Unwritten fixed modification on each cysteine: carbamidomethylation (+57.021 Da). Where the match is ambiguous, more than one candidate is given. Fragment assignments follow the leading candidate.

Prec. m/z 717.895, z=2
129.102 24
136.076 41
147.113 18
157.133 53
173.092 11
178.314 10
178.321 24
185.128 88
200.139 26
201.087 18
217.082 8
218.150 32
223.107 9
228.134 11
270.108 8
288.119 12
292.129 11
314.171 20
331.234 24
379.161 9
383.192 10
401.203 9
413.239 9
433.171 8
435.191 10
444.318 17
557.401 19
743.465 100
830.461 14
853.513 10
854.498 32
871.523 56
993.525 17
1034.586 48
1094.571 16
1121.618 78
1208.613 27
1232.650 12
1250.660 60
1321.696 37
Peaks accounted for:
mz,ion
129.10,y1-H2O+
136.08,imm(Y)
147.11,y1+
157.13,a2+
173.09,AE-CO internal
185.13,b2+
200.14,y2-H2O+
201.09,AE internal
217.08,ES internal
218.15,y2+
270.11,AES-H2O internal
288.12,AES internal
292.13,YQ internal
314.17,b3+
331.23,y3+
379.16,SYQ internal
383.19,b4-H2O+
401.20,b4+
413.24,GELL internal
444.32,y4+
557.40,y5+
743.47,y7+
853.51,y8-H2O+
854.50,y8-NH3+
871.52,y8+
1034.59,y9+
1121.62,y10+
1232.65,y11-H2O+
1250.66,y11+
1321.70,y12+
Ranked matches:
1. IAESYQGELLLAK (99%)
Theoretical neutral mass: 1433.7766 Da
Share of listed intensity explained: 86%
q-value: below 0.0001
Neutral mass: 1433.775 Da
Residues whose order the peaks leave open: G7-E8

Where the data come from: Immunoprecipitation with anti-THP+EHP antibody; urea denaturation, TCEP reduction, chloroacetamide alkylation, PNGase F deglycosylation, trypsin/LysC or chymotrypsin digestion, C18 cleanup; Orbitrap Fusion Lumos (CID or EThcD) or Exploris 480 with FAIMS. Sample details: organism: Homo sapiens; method: Orbitrap Fusion Lumos, trypsin digest, EThcD. The enzyme used for digestion was trypsin. The experiment used HCD for fragmentation.